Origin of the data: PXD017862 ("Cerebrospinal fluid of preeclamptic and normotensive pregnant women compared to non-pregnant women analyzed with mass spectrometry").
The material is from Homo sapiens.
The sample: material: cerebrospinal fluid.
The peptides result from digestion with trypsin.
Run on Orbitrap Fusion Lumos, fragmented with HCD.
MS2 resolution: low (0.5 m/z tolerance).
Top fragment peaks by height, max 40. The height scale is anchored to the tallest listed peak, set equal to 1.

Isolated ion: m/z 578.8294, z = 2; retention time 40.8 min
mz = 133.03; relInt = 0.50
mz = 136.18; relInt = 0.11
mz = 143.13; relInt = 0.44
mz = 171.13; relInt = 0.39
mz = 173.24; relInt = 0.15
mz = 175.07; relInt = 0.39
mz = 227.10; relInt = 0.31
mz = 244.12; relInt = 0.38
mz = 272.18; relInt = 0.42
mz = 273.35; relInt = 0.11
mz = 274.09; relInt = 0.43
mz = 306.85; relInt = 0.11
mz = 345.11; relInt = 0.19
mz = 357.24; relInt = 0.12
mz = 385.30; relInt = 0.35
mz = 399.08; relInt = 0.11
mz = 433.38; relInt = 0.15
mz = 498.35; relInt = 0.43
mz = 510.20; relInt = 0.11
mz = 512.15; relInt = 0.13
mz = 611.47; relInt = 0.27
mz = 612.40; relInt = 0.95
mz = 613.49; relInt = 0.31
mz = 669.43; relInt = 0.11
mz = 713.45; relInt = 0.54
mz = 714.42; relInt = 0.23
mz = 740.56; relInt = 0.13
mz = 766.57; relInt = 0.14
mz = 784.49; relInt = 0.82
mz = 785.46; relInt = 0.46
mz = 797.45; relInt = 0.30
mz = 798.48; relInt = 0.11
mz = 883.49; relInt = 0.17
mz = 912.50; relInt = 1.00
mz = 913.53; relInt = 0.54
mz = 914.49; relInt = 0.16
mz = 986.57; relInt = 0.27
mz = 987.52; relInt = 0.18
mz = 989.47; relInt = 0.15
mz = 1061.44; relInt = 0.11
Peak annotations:
mz,ion
143.13,a2
171.13,b2
175.07,y1
274.09,b3
306.85,y5^2+
345.11,a4
357.24,y6^2+
433.38,y8-18^2+
498.35,y4-17
612.40,y5
613.49,y5 M+1
713.45,y6
714.42,y6 M+1
784.49,y7
785.46,y7 M+1
883.49,y8
986.57,y9
987.52,y9 M+1
Proposed peptide: GLCVATPVQLR (prob. 99%)
Modified residues: none | Elemental formula: C50H89N15O14S | Calculated monoisotopic mass: 1155.6434 Da | Mass error: +0.7 ppm | Explained intensity: 54% | Backbone bonds with an ion: 6 of 10 | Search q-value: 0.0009 | Observed mass: 1155.644 Da | Order not fixed by the main ion series: G1-L2, P7-L10